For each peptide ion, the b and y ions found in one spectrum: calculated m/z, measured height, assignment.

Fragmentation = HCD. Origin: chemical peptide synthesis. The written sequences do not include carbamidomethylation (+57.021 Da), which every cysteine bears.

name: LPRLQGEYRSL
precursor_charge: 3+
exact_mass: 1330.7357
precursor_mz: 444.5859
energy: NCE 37
mz: [132.10,184.13,211.14,219.13,367.25,375.24,479.26,480.33,483.26,538.30,557.31,561.31,600.83,608.39,609.83,665.41,667.34,724.36,852.42,965.51]
relInt: [0.042,0.004,0.007,0.045,0.042,0.035,0.005,0.010,0.005,0.241,0.004,0.080,0.051,0.005,1.000,0.009,0.029,0.124,0.062,0.099]
ann: ["y1","b3^2","b2","y2","b3","y3","b8^2","b4","y8^2","y4","b9^2","y9^2","b10^2","b5","y10^2","b6","y5","y6","y7","y8"]

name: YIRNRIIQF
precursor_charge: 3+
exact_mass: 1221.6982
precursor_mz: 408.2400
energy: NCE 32
mz: [166.09,338.71,352.20,408.75,465.29,529.32,530.32,816.48,929.57]
relInt: [0.409,0.043,1.000,0.436,0.357,0.250,0.048,0.024,0.019]
ann: ["y1","y5^2","b5^2","b6^2","b7^2","b8^2","y8^2","b6","b7"]

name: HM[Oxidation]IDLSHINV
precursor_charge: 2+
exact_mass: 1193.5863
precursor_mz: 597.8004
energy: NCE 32
mz: [118.09,232.13,285.10,345.21,398.19,425.70,482.24,513.21,539.26,569.30,626.30,682.39,713.33,797.42,850.39,910.50,963.47,1057.53]
relInt: [0.019,0.193,0.262,0.069,0.040,1.000,0.190,0.103,0.250,0.066,0.115,0.029,0.565,0.082,0.231,0.123,0.040,0.079]
ann: ["y1","y2","b2","y3","b3","b7^2","b8^2","b4","b9^2","y5","b5","y6","b6","y7","b7","y8","b8","y9"]